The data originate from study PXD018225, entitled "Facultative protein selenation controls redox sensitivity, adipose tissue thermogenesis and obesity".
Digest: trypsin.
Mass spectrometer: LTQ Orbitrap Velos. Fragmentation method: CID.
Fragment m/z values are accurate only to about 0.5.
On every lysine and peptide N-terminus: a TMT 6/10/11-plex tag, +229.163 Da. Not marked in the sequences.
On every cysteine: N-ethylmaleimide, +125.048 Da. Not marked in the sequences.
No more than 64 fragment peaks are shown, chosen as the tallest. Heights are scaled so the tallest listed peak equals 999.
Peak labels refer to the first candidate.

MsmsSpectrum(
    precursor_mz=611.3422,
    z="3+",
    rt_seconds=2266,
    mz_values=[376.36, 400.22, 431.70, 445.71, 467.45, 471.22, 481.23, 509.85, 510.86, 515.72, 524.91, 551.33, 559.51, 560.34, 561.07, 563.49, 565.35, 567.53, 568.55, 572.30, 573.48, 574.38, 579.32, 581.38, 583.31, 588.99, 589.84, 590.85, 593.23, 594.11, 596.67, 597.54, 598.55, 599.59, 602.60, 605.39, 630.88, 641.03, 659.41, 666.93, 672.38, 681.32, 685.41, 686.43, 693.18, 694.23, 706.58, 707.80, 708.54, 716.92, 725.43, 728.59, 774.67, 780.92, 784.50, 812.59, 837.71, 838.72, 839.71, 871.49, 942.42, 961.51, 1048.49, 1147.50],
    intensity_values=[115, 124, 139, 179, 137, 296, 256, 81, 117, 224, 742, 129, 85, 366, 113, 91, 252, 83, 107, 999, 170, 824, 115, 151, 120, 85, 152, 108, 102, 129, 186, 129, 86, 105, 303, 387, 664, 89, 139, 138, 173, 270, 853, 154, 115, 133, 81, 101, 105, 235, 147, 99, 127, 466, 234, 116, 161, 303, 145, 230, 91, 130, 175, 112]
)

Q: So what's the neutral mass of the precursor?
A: The m/z less the proton mass (1.00728), all multiplied by 3, is 1831.005 Da.

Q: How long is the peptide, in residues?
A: It contains 13 residues.

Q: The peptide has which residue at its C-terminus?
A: Arginine (R)

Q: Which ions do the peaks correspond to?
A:
400.22 y3
471.22 y4
572.30 y5
685.41 y6
784.50 y7
871.49 y8
445.71 b4++
961.51 b5
481.23 b5++
1048.49 b6
524.91 b6++
574.38 b7++
630.88 b8++
681.32 b9++
716.92 b10++
780.92 b11++
605.39 precursor-H2O+++
573.48 y5 isotope
686.43 y6 isotope

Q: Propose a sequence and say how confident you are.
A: {"RCLYASVLTAQPR": "firm, 99%"}